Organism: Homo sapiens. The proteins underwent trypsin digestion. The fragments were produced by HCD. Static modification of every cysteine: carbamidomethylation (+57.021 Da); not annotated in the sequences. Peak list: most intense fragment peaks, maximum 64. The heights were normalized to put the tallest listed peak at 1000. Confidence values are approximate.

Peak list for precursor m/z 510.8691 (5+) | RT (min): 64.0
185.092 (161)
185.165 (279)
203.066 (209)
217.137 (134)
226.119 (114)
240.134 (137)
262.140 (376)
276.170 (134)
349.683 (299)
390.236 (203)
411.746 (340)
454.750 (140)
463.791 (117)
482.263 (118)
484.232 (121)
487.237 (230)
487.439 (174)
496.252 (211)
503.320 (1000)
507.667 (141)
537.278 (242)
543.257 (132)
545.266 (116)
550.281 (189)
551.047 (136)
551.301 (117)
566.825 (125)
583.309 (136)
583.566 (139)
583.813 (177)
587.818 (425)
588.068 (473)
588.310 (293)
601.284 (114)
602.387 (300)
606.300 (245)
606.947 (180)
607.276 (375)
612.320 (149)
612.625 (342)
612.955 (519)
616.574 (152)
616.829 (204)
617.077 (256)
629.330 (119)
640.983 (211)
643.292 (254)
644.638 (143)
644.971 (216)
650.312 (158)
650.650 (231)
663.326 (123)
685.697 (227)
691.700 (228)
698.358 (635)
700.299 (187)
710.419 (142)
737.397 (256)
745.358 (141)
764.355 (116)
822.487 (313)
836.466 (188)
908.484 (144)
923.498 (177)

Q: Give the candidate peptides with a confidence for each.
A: {"SDFKEYEKEQDKPPNLVLKDK": "99%"}

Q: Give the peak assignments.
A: 203.066 -> b2, 262.140 -> y2, 390.236 -> y3, 463.791 -> y8^2+, 503.320 -> y4, 602.387 -> y5, 607.276 -> b5, 612.625 -> b15^3+, 612.955 -> b15^3+ iso1, 650.312 -> b16^3+, 650.650 -> b16^3+ iso1, 691.700 -> y17^3+, 700.299 -> b11^2+, 764.355 -> b12^2+

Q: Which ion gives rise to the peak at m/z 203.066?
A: At m/z 203.066 the ion is b2, which denotes the first 2 residues (SD), charge 1+.

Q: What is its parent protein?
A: Peptidyl-prolyl cis-trans isomerase-like 4 (PPIL4, Q8WUA2), residues 334 to 354.